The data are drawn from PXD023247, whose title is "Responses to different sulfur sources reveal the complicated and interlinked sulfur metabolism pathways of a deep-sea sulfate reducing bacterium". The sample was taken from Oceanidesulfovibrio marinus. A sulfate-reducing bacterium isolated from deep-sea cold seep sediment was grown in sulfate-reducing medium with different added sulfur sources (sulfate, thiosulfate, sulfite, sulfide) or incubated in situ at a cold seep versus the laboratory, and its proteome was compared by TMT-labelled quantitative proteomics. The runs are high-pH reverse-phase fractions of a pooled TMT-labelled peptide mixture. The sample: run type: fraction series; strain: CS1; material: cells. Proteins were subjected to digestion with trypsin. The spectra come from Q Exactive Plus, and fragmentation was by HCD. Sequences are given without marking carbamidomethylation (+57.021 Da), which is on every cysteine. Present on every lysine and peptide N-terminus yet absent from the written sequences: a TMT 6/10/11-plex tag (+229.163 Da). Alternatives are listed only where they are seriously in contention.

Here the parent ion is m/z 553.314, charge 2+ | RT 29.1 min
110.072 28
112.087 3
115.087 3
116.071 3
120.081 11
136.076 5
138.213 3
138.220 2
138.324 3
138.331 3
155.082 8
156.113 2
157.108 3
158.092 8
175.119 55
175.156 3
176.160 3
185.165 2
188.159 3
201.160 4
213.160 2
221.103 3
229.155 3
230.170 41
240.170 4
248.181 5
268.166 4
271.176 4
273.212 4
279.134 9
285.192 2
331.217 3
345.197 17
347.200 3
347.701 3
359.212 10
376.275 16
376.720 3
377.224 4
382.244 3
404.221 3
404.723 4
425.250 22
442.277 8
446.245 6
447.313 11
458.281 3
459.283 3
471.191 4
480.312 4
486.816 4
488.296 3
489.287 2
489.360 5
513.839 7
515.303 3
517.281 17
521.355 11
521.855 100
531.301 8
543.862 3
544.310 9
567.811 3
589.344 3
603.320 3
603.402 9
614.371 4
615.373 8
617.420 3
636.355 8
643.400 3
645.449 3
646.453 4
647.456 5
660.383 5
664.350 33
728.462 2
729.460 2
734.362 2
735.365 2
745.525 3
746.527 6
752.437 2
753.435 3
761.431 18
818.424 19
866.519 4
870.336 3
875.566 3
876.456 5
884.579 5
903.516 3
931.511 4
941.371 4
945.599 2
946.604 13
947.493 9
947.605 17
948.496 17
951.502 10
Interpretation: DTAFPGIR
Estimated confidence: 99%
Modified residues: only the fixed ones
Monoisotopic mass: 1104.6130 Da
Matched intensity: 38%
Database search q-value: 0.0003
Precursor neutral mass: 1104.613 Da
Order not fixed by the main ion series: P5-G6
Fragment ions:
mz,ion
112.087,imm(R-17)
120.081,imm(F)
157.108,y1-18
158.092,y1-17
175.119,y1
230.170,cleaved tag
268.166,PGI internal
271.176,y2-17
345.197,b1
425.250,y4-17
442.277,y4
446.245,b2
489.287,a3
517.281,b3
544.310,p-18^2
589.344,y5
636.355,a4
660.383,y6
664.350,b4
761.431,y7
818.424,b6
903.516,a7
931.511,b7